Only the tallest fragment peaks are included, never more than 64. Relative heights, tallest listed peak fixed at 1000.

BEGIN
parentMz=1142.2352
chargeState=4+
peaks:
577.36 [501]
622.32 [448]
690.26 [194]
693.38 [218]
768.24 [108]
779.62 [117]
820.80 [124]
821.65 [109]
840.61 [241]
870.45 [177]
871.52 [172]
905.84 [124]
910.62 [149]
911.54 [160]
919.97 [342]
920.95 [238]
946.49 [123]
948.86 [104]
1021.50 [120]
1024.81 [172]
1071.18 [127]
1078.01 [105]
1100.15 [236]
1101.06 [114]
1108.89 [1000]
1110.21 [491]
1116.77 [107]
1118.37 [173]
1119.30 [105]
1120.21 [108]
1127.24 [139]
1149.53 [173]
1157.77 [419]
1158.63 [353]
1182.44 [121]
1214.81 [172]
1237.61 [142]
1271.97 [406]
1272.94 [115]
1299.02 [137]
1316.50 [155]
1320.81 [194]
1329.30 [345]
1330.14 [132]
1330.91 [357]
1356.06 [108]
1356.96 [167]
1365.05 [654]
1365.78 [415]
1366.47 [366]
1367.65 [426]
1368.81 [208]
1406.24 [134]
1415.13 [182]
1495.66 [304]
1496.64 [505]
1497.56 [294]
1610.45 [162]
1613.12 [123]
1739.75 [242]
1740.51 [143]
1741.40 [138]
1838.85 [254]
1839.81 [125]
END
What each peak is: 577.36 = y3+ +SNK(tmt), 690.26 = y4+ +L, 1157.77 = y15++, 1271.97 = y17++ +DL, 1329.30 = y18++ +D, 1024.81 = y22+++, 622.32 = b3+ +(tmt)-NMF, 693.38 = b4+ +A, 840.61 = b5+ +M(ox), 1237.61 = b8+ +S(ph)DD, 1366.47 = b9+ +E, 1495.66 = b10+ +E, 1610.45 = b11+ +D, 1739.75 = b12+ +E, 1838.85 = b13+ +V, 919.97 = b13++, 1127.24 = b17++, 1021.50 = b16-H3PO4++, 1078.01 = b17-H3PO4++ or y24-H3PO4+++, 1108.89 = y15-H3PO4++ or y14++, 1839.81 = b13+ M+1
Leading candidate: (tmt)-NMFAM(ox)S(ph)DDEEDEVADDLPNDS(ph)EEEEK(tmt)EQLSNK(tmt) - 0.90; alternatively (tmt)-NMFAM(ox)S(ph)DDEEDEVADDLPNDSEEEEK(tmt)EQLS(ph)NK(tmt) - 0.05
Chemical formula: C173[13C]12H290N41[15N]3O81P2S2 | Theoretical neutral mass: 4564.9156 Da | Error: -0.9 ppm | Intensity explained: 42% | Bond coverage: 14 of 31 | Measured neutral mass: 4564.912 Da

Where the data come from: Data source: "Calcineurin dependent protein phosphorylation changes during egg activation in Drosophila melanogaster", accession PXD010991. Sample origin: Drosophila melanogaster. Experimental condition: material: mature oocytes and activated unfertilized eggs (mixed in TMT set); extract: global proteome (high-pH reversed-phase fractions combined); mixed conditions: control and calcineurin-perturbed germline, oocyte and activated egg. Digestion of the proteins employed trypsin. Data were collected on Orbitrap Fusion. Fragments were measured at unit resolution, so match them within 0.5 m/z.